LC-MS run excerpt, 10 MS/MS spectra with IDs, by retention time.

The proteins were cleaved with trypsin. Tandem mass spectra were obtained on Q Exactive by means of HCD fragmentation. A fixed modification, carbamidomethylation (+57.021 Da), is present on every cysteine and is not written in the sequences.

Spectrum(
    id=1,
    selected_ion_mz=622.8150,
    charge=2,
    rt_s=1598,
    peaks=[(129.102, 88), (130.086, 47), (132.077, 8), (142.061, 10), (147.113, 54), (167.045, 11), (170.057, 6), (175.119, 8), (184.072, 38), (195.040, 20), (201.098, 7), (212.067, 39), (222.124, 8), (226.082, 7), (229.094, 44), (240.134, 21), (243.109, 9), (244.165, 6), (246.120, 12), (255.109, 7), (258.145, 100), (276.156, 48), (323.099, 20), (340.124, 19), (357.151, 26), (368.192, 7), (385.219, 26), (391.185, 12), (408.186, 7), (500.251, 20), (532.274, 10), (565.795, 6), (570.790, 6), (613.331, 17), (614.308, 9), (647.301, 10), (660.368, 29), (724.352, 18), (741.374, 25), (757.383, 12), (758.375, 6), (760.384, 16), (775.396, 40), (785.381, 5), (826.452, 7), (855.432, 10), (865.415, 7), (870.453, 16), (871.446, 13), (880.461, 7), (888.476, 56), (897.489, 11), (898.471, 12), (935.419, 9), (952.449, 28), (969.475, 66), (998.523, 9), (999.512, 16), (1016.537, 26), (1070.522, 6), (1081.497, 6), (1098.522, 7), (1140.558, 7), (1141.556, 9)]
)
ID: NNQIDRIDEK
Assignment confidence: 0.99
Interpreted peaks:
* 129.10 = y1-H2O
* 130.09 = y1-NH3
* 147.11 = y1
* 201.10 = a2
* 212.07 = b2-NH3
* 229.09 = b2
* 243.11 = internal-NQ
* 258.15 = y2-H2O
* 276.16 = y2
* 340.12 = b3-NH3
* 357.15 = b3
* 385.22 = internal-IDR
* 391.19 = y3
* 500.25 = internal-DRID
* 565.80 = y9^2
* 614.31 = parent-NH3^2
* 660.37 = y5
* 757.38 = y6-H2O
* 758.38 = y6-NH3
* 775.40 = y6
* 871.45 = y7-NH3
* 888.48 = y7
* 952.45 = b8-NH3
* 969.48 = b8
* 998.52 = y8-H2O
* 999.51 = y8-NH3
* 1016.54 = y8
* 1070.52 = a9
* 1081.50 = b9-NH3
* 1098.52 = b9

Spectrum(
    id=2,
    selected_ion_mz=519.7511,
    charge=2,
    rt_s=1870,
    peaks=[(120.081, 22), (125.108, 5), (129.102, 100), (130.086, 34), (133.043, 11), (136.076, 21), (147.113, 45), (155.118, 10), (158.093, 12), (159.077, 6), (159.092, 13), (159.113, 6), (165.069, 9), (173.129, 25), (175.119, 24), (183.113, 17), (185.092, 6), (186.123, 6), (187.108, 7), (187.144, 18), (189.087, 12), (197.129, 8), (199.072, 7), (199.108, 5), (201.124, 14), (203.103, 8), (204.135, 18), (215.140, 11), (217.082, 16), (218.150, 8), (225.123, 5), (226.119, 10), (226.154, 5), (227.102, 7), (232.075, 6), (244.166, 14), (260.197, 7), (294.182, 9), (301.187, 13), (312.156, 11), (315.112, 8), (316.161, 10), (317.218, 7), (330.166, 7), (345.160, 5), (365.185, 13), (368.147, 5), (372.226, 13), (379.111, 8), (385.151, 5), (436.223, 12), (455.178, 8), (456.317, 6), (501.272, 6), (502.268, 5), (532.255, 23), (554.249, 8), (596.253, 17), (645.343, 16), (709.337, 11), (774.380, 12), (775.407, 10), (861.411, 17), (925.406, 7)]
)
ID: LSELCAM[+15.9949]AK
Assignment confidence: 0.99
Interpreted peaks:
* 129.10 = y1-H2O
* 130.09 = y1-NH3
* 133.04 = C(cam) immonium
* 147.11 = y1
* 173.13 = a2
* 183.11 = b2-H2O
* 201.12 = b2
* 218.15 = y2
* 301.19 = y3-CH4SO
* 312.16 = b3-H2O
* 330.17 = b3
* 345.16 = internal-LCA
* 365.19 = y3
* 372.23 = y4-CH4SO
* 379.11 = internal-CAM[+15.9949]
* 436.22 = y4
* 532.26 = y5-CH4SO
* 596.25 = y5
* 645.34 = y6-CH4SO
* 709.34 = y6
* 774.38 = y7-CH4SO
* 861.41 = y8-CH4SO
* 925.41 = y8

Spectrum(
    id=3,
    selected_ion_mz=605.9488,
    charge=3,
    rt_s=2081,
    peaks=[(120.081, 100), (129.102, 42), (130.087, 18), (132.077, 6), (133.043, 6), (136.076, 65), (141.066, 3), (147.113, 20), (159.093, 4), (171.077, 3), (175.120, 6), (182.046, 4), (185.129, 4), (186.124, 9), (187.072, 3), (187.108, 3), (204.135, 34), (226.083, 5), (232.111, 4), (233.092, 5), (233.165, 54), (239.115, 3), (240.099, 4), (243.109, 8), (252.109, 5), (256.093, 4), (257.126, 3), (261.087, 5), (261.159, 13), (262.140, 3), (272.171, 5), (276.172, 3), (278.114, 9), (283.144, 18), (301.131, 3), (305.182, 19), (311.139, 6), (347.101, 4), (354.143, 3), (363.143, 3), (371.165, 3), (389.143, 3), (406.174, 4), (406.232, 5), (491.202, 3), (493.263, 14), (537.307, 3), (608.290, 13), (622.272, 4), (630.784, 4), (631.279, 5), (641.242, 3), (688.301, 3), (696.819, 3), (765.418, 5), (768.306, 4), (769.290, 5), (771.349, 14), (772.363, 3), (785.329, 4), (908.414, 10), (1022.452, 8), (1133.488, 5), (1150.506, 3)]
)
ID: IFYNQQNHYDSTTGK
Assignment confidence: 0.99
Interpreted peaks:
* 120.08 = F immonium
* 129.10 = y1-H2O
* 130.09 = y1-NH3
* 136.08 = Y immonium
* 147.11 = y1
* 186.12 = y2-H2O
* 187.11 = y2-NH3
* 204.14 = y2
* 233.17 = a2
* 243.11 = internal-NQ
* 252.11 = internal-NH
* 257.13 = internal-QQ
* 261.16 = b2
* 278.11 = internal-YN
* 283.14 = internal-FY-CO
* 301.13 = internal-HY
* 305.18 = y3
* 311.14 = internal-FY
* 371.17 = internal-NQQ
* 406.17 = internal-YNQ
* 406.23 = y4
* 493.26 = y5
* 608.29 = y6
* 630.78 = y11-H2O^2
* 631.28 = y11-NH3^2
* 688.30 = y12-NH3^2
* 696.82 = y12^2
* 771.35 = y7
* 908.41 = b7
* 1022.45 = y9
* 1133.49 = y10-NH3
* 1150.51 = y10

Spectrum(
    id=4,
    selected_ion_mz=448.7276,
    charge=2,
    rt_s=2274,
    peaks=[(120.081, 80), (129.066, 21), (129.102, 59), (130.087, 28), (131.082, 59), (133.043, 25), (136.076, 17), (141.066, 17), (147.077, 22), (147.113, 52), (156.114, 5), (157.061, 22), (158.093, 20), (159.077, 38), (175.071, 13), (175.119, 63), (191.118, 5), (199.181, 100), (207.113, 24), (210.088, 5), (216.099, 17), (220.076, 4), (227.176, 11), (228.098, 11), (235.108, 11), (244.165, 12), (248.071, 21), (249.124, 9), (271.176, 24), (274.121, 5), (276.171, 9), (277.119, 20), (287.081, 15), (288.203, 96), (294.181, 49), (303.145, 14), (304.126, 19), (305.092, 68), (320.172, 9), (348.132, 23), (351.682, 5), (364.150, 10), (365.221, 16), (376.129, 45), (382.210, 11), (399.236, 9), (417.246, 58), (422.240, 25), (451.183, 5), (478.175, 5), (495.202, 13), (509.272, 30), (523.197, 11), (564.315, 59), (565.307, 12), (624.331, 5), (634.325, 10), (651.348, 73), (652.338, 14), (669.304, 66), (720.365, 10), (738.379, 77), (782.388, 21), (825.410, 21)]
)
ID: ASSSFELR
Assignment confidence: 0.99
Interpreted peaks:
* 120.08 = F immonium
* 131.08 = a2
* 141.07 = b2-H2O
* 147.08 = internal-SS-CO
* 157.06 = internal-SS-H2O
* 158.09 = y1-NH3
* 159.08 = b2
* 175.07 = internal-SS
* 175.12 = y1
* 207.11 = internal-SF-CO
* 228.10 = b3-H2O
* 235.11 = internal-SF
* 249.12 = internal-FE-CO
* 271.18 = y2-NH3
* 277.12 = internal-FE
* 288.20 = y2
* 364.15 = internal-SFE
* 399.24 = y3-H2O
* 417.25 = y3
* 451.18 = internal-SSFE
* 564.32 = y4
* 634.33 = y5-NH3
* 651.35 = y5
* 720.37 = y6-H2O
* 738.38 = y6
* 825.41 = y7
Further peaks fit a co-eluting peptide: IICSGAFK (2+, m/z 448.24): y1 147.11, b2 227.18, y2 294.18, y3 365.22, y4 422.24, y5 509.27, y6 669.30, y7 782.39

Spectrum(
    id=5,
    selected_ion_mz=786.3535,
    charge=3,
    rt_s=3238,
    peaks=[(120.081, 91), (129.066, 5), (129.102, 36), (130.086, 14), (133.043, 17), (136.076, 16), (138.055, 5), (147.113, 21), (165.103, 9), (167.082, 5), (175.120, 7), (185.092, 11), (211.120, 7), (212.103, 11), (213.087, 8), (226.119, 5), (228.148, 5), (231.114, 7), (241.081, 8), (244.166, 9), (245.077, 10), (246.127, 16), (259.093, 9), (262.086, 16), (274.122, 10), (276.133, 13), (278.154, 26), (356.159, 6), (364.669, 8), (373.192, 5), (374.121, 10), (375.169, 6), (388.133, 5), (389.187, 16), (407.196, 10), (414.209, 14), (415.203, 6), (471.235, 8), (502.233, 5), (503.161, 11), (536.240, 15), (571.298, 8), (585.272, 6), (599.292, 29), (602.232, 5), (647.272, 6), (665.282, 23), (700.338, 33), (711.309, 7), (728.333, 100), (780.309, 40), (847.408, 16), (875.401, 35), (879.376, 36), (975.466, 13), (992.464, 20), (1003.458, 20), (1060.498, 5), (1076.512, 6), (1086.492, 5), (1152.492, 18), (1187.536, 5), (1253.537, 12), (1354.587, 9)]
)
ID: ARGEGQEFQTTCLVDEEEMK
Assignment confidence: 0.99
Interpreted peaks:
* 120.08 = F immonium
* 129.10 = y1-H2O
* 130.09 = y1-NH3
* 133.04 = C(cam) immonium
* 147.11 = y1
* 211.12 = b2-NH3
* 228.15 = b2
* 241.08 = internal-EE-H2O
* 245.08 = internal-DE
* 246.13 = internal-CL-CO
* 259.09 = internal-EE
* 262.09 = internal-TC
* 274.12 = internal-CL
* 276.13 = internal-FQ
* 278.15 = y2
* 356.16 = b7-NH3^2
* 364.67 = b7^2
* 373.19 = internal-CLV
* 374.12 = internal-DEE
* 375.17 = internal-TCL
* 388.13 = internal-EEE
* 389.19 = y3-H2O
* 407.20 = y3
* 414.21 = b4
* 471.24 = b5
* 502.23 = b9^2
* 503.16 = internal-DEEE
* 536.24 = y4
* 571.30 = a6
* 599.29 = b6
* 647.27 = y5-H2O
* 665.28 = y5
* 700.34 = a7
* 711.31 = b7-NH3
* 728.33 = b7
* 780.31 = y6
* 847.41 = a8
* 875.40 = b8
* 879.38 = y7
* 975.47 = a9
* 992.46 = y8
* 1003.46 = b9
* 1086.49 = b10-H2O
* 1152.49 = y9
* 1187.54 = b11-H2O
* 1253.54 = y10
* 1354.59 = y11

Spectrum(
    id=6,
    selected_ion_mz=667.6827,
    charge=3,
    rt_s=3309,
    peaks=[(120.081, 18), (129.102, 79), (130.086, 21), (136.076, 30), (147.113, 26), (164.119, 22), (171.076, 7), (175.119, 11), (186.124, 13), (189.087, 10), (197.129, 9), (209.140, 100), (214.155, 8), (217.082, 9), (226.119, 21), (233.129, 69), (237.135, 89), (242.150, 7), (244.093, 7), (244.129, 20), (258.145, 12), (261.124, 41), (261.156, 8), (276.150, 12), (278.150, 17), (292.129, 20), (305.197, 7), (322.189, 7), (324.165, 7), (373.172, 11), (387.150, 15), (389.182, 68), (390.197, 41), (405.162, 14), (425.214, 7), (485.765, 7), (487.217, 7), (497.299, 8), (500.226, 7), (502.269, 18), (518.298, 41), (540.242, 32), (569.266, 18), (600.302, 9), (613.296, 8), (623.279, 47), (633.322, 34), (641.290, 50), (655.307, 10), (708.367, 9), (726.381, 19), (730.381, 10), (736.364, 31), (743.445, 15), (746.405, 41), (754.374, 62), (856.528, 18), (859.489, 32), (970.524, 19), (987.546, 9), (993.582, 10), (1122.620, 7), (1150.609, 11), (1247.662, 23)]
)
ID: HVSTDTLPYQILDKNEK
Assignment confidence: 0.99
Interpreted peaks:
* 129.10 = y1-H2O
* 130.09 = y1-NH3
* 136.08 = Y immonium
* 147.11 = y1
* 171.08 = internal-ST-H2O
* 189.09 = internal-ST
* 209.14 = a2
* 214.16 = internal-QI-CO
* 217.08 = internal-TD
* 233.13 = internal-PY-CO
* 237.14 = b2
* 242.15 = internal-QI
* 244.09 = internal-NE
* 244.13 = internal-DK
* 258.15 = y2-H2O
* 261.12 = internal-PY
* 292.13 = internal-YQ
* 324.17 = b3
* 373.17 = y3-NH3
* 389.18 = internal-PYQ
* 390.20 = y3
* 405.16 = internal-STDT
* 425.21 = b4
* 485.77 = y8-NH3^2
* 487.22 = internal-DKNE
* 502.27 = internal-LPYQ
* 518.30 = y4
* 540.24 = b5
* 613.30 = a6
* 623.28 = b6-H2O
* 633.32 = y5
* 641.29 = b6
* 726.38 = a7
* 730.38 = internal-PYQILD
* 736.36 = b7-H2O
* 746.41 = y6
* 754.37 = b7
* 859.49 = y7
* 970.52 = y8-NH3
* 987.55 = y8
* 1150.61 = y9
* 1247.66 = y10
Further peaks fit a co-eluting peptide: NVEHIEINIVR (2+, m/z 668.37): y1 175.12, y6 743.45, y7 856.53, y8 993.58, y9 1122.62

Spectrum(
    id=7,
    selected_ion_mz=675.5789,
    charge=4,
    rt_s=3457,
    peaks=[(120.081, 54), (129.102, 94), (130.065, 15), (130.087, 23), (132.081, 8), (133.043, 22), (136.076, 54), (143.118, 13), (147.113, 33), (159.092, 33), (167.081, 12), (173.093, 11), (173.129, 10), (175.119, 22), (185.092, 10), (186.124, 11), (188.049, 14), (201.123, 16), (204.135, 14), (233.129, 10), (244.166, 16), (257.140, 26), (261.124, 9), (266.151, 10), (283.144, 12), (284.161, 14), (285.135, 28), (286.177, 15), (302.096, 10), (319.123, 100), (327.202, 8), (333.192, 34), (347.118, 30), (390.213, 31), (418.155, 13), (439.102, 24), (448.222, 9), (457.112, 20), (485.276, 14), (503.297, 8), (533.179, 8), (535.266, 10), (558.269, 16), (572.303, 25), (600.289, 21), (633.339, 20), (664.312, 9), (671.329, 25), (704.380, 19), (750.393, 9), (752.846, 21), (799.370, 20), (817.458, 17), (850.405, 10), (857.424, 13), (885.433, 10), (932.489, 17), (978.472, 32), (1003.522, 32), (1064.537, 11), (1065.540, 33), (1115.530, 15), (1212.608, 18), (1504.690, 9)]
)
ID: LEHGYAQPSVLPYEHGASVELSCR
Assignment confidence: 0.90
Interpreted peaks:
* 133.04 = C(cam) immonium
* 136.08 = Y immonium
* 175.12 = y1
* 535.27 = y4
* 558.27 = y10^2
* 664.31 = y5
* 671.33 = parent-NH3^4
* 752.85 = y13^2
* 799.37 = b7
* 850.41 = y7
* 978.47 = y9
* 1115.53 = y10
* 1504.69 = y13

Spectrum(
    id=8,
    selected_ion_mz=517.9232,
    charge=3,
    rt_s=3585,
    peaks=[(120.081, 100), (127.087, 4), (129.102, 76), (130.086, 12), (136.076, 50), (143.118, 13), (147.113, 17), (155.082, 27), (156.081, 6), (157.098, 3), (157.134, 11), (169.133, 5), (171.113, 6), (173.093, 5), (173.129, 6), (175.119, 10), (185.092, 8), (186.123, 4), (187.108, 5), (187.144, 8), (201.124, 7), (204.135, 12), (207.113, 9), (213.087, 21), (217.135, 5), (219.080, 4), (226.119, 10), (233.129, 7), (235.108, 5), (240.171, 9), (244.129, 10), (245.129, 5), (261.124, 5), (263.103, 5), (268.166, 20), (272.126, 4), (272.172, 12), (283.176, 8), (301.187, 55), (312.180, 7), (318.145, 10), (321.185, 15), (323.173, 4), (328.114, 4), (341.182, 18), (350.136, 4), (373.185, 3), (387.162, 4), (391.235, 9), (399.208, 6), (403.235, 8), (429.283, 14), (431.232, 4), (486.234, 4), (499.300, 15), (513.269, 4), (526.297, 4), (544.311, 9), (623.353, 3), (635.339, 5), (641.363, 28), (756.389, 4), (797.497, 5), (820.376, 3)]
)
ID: YPGIMSFDPDKPGK
Assignment confidence: 0.99
Interpreted peaks:
* 120.08 = F immonium
* 127.09 = internal-PG-CO
* 129.10 = y1-H2O
* 130.09 = y1-NH3
* 136.08 = Y immonium
* 143.12 = internal-GI-CO
* 147.11 = y1
* 155.08 = internal-PG
* 171.11 = internal-GI
* 185.09 = internal-DP-CO
* 186.12 = y2-H2O
* 187.11 = y2-NH3
* 204.14 = y2
* 207.11 = internal-SF-CO
* 213.09 = internal-DP
* 219.08 = internal-MS
* 233.13 = a2
* 235.11 = internal-SF
* 244.13 = internal-DK
* 261.12 = b2
* 263.10 = internal-FD
* 268.17 = internal-PGI
* 283.18 = y3-H2O
* 301.19 = y3
* 312.18 = y6-H2O^2
* 318.15 = b3
* 321.19 = y6^2
* 328.11 = internal-DPD
* 341.18 = internal-PDK
* 350.14 = internal-SFD
* 399.21 = internal-PGIM
* 403.24 = a4
* 429.28 = y4
* 431.23 = b4
* 526.30 = y5-H2O
* 544.31 = y5
* 623.35 = y6-H2O
* 641.36 = y6
* 756.39 = y7

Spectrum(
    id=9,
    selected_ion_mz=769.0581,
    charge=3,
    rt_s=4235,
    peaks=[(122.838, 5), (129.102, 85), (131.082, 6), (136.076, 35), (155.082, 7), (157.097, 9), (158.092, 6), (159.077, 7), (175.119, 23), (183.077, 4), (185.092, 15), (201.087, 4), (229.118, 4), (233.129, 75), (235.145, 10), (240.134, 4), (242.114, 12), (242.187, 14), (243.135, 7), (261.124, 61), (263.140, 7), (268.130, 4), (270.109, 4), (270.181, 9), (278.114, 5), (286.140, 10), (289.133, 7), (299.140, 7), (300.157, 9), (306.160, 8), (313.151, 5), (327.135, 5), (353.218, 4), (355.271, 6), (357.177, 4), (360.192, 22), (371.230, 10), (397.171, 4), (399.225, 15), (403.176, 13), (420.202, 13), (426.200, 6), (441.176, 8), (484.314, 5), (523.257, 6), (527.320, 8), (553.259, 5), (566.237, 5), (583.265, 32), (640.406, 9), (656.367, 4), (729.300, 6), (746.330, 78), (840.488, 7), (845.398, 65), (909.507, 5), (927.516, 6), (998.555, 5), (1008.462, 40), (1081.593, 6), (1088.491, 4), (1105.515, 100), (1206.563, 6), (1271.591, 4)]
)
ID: IKLEGVEASATTPYVYYNMR
Assignment confidence: 0.98
Interpreted peaks:
* 129.10 = internal-GV-CO
* 131.08 = internal-AS-CO
* 136.08 = Y immonium
* 157.10 = internal-GV
* 158.09 = y1-NH3
* 159.08 = internal-AS
* 175.12 = y1
* 183.08 = internal-EA-H2O
* 201.09 = internal-EA
* 229.12 = internal-VE
* 233.13 = internal-PY-CO
* 235.15 = internal-YV-CO
* 242.19 = b2
* 243.14 = internal-LE
* 261.12 = internal-PY
* 263.14 = internal-YV
* 268.13 = internal-EGV-H2O
* 278.11 = internal-YN
* 286.14 = internal-EGV
* 289.13 = y2-NH3
* 299.14 = internal-YY-CO
* 300.16 = internal-LEG
* 306.16 = y2
* 327.14 = internal-YY
* 353.22 = internal-KLE-H2O
* 355.27 = b3
* 357.18 = internal-GVEA
* 360.19 = internal-PYV
* 371.23 = internal-KLE
* 399.23 = internal-LEGV
* 403.18 = y3-NH3
* 420.20 = y3
* 426.20 = internal-YVY
* 441.18 = internal-YYN
* 484.31 = b4
* 523.26 = internal-PYVY
* 553.26 = y8^2
* 566.24 = y4-NH3
* 583.27 = y4
* 640.41 = b6
* 729.30 = y5-NH3
* 746.33 = y5
* 840.49 = b8
* 845.40 = y6
* 909.51 = b9-H2O
* 927.52 = b9
* 998.56 = b10
* 1008.46 = y7
* 1081.59 = b11-H2O
* 1088.49 = y8-NH3
* 1105.52 = y8
* 1206.56 = y9

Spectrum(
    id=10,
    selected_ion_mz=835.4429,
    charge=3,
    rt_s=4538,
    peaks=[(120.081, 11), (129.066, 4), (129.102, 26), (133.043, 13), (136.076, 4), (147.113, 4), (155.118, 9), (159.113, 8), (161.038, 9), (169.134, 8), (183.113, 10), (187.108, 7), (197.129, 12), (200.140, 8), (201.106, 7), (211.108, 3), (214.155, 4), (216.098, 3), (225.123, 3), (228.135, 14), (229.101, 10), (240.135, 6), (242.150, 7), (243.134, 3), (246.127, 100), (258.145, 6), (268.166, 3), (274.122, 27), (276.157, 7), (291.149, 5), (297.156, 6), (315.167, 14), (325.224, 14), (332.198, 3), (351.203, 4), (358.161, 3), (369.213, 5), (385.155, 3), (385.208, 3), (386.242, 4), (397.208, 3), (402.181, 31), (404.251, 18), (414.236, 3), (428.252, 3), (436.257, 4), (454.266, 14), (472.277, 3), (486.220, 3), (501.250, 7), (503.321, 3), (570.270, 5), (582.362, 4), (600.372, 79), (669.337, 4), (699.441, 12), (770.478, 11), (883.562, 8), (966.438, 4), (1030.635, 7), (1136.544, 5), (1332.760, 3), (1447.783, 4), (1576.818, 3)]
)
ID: CIQVSVQLEDSSQFLAVPVKEK
Assignment confidence: 0.99
Interpreted peaks:
* 120.08 = F immonium
* 129.10 = y1-H2O
* 133.04 = a1
* 147.11 = y1
* 159.11 = internal-VS-CO
* 169.13 = internal-VP-CO
* 187.11 = internal-VS
* 197.13 = internal-VP
* 200.14 = internal-QV-CO
* 214.16 = internal-IQ-CO
* 216.10 = internal-SQ
* 225.12 = internal-LE-H2O
* 228.14 = internal-QV
* 242.15 = internal-IQ
* 243.13 = internal-LE
* 246.13 = a2
* 258.15 = y2-H2O
* 268.17 = internal-AVP
* 274.12 = b2
* 276.16 = y2
* 297.16 = internal-QVS-H2O
* 315.17 = internal-QVS
* 325.22 = internal-PVK
* 332.20 = internal-FLA
* 358.16 = internal-LED
* 385.16 = b3-NH3
* 386.24 = y3-H2O
* 402.18 = b3
* 404.25 = y3
* 414.24 = internal-QVSV
* 428.25 = internal-IQVS
* 454.27 = internal-PVKE
* 486.22 = internal-QLED
* 501.25 = b4
* 503.32 = y4
* 570.27 = b5-H2O
* 582.36 = y5-H2O
* 600.37 = y5
* 669.34 = b6-H2O
* 699.44 = y6
* 770.48 = y7
* 883.56 = y8
* 1030.64 = y9
* 1332.76 = y12
* 1447.78 = y13
* 1576.82 = y14